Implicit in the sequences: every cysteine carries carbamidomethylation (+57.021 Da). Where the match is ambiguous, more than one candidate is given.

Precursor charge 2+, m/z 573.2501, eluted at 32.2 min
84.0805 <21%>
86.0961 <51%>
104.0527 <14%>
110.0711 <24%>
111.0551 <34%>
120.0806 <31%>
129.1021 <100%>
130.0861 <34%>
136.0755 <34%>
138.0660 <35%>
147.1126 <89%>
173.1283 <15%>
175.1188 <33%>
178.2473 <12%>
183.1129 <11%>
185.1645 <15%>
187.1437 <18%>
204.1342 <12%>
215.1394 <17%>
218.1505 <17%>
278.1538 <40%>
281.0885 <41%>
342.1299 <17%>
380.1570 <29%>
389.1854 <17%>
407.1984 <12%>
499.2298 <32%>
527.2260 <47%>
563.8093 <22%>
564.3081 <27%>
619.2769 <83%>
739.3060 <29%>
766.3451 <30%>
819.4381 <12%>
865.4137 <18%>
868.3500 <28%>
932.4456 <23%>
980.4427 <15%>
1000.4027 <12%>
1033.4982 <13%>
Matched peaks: immonium K-17 (84.0805), immonium M (104.0527), immonium H (110.0711), immonium F (120.0806), y1-18 (129.1021), y1-17 (130.0861), a1 (138.0660), y1 (147.1126), y2 (278.1538), b2 (281.0885), int PDE (342.1299), b3 (380.1570), y3-18 (389.1854), y3 (407.1984), a4 (499.2298), b4 (527.2260), y5 (619.2769), b6 (739.3060), y6 (766.3451), y7 (865.4137), b7 (868.3500), y8 (980.4427)
First choice: [+27.9949]-HDVFPDEMK - high
PTMs: formylation on the N-terminus | Intensity explained: 68% | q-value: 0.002 | Neutral mass: 1144.486 Da

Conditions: Sample organism: Prevotella intermedia ATCC 25611 = DSM 20706. Conditions of this sample: strain: ATCC 25611. Enzyme: trypsin. Mass spectrometer: Orbitrap Fusion Lumos.